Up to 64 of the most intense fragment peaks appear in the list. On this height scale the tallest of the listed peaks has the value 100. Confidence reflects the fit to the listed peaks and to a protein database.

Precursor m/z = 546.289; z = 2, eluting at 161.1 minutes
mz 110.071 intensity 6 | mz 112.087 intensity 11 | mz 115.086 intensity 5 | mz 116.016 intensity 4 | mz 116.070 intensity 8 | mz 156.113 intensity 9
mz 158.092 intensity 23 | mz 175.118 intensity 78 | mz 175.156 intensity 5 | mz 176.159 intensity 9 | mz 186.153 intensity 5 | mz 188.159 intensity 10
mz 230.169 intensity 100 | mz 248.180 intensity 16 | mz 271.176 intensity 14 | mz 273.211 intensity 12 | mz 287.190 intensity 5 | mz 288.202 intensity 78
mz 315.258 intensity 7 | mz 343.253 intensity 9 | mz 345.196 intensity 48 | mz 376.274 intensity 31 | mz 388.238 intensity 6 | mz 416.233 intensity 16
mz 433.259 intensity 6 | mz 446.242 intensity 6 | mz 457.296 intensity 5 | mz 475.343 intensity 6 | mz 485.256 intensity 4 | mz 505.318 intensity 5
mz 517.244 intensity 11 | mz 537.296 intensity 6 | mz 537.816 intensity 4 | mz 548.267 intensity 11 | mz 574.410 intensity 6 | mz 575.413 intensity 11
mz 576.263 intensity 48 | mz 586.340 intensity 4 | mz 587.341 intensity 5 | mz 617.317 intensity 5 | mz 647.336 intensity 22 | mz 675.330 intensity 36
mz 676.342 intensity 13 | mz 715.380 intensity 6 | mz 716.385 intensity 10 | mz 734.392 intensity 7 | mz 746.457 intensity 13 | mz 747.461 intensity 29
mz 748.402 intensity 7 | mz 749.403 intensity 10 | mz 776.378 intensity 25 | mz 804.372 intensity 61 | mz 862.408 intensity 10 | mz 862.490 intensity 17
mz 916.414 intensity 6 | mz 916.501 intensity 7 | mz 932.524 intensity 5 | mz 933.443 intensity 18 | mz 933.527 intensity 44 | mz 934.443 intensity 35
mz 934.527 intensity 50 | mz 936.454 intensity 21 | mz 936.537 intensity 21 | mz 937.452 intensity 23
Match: [TMT6plex]-GEC[Carbamidomethyl]VELR
Match probability: 0.98
Not ruled out: none close
Chemical formula: C42[13C]4H79N12[15N]O15S; Intensity explained: 47%; Cleavages seen: 6 of 6; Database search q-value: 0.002; Protein match: Uncharacterized protein (CHLRE_12g542700v5, A0A2K3D6S4); Taxon: Chlamydomonas reinhardtii
Peak identities: 230.169 = whole tag; 288.202 = y2; 175.118 = y1; 804.372 = b5; 576.263 = b3; 675.330 = b4; 776.378 = a5; 158.092 = y1-NH3; 647.336 = a4; 416.233 = b2; 271.176 = y2-NH3; 676.342 = y5; 112.087 = imm(R-NH3); 548.267 = a3; 388.238 = a2; 287.190 = b1

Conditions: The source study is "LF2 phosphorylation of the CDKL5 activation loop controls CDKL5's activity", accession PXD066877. The sample was sourced from Chlamydomonas reinhardtii. Sample details: method: TMT 6-plex, Q Exactive Plus. Cleaved with trypsin. Precursor fragmentation: HCD.